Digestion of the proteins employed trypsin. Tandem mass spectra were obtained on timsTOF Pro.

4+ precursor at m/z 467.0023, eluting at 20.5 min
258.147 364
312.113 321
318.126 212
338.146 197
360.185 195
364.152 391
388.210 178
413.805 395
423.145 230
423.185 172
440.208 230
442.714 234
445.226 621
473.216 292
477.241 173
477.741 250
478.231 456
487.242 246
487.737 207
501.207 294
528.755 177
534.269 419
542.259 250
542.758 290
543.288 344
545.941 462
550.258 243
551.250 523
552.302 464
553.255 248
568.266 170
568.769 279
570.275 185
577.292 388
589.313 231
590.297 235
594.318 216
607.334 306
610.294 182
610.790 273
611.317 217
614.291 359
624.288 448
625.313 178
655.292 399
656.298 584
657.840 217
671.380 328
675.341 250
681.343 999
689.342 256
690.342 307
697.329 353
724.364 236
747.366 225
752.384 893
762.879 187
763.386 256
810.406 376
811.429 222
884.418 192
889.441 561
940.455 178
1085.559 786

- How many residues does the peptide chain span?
  Number of residues: 15.

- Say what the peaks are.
  y5+ at 681.343 | y6+ at 752.384 | y9+ at 1085.559 | y7++ at 445.226 | y7+ at 889.441 | y4+ at 552.302 | y9-H2O++ at 534.269 | int. AEY at 364.152 | y2-H2O+ at 258.147 | int. PVHAEY at 697.329 | y9++ at 543.288 | y10++ at 607.334 | int. HAEY at 501.207 | b6-NH3+ at 763.386 | int. LQC(+71.04)H at 553.255 | y14+++ at 589.313 | int. C(+71.04)HK at 440.208 | int. HAE at 338.146 | y12++ at 762.879 | int. QC(+71.04)HK at 568.266

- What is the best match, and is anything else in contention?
  VLQC(+71.04)HKPVHAEYLEK, 99%

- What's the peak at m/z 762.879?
  The peak at m/z 762.879 belongs to y12++, i.e. the last 12 residues (CHKPVHAEYLEK), charge 2+.